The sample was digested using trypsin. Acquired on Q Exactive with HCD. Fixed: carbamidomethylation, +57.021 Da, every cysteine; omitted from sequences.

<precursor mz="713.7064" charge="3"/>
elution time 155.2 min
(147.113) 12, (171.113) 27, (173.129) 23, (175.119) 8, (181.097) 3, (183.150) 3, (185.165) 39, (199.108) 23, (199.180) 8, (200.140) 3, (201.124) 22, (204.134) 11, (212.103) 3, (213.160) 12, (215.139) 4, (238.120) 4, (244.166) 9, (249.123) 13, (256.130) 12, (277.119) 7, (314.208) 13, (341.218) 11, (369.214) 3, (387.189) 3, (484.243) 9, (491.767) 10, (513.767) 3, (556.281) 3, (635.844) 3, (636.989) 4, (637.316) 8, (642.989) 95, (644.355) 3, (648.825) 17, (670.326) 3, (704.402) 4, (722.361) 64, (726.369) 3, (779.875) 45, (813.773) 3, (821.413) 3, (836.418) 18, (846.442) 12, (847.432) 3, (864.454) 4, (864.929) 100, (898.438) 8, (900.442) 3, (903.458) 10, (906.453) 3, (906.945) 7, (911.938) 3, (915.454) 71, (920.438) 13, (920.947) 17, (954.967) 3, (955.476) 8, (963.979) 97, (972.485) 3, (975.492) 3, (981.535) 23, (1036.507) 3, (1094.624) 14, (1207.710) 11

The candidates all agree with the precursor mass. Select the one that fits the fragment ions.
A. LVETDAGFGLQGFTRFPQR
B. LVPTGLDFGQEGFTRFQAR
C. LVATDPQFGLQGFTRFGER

Choice B (LVPTGLDFGQEGFTRFQAR).

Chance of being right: 99%
Identified fragments: 171.113 = int(GL); 175.119 = y1+; 181.097 = int(PT-H2O); 185.165 = a2+; 199.108 = int(PT); 213.160 = b2+; 238.120 = int(PTG-H2O); 249.123 = int(FT); 256.130 = int(PTG); 369.214 = int(PTGL); 387.189 = int(TGLD); 484.243 = int(PTGLD); 491.767 = y8++; 556.281 = y9++; 642.989 = y17+++; 648.825 = y11++; 722.361 = y12++; 779.875 = y13++; 836.418 = y14++; 864.929 = y15++; 906.453 = y16-H2O++; 906.945 = y16-NH3++; 915.454 = y16++; 954.967 = y17-H2O++; 963.979 = y17++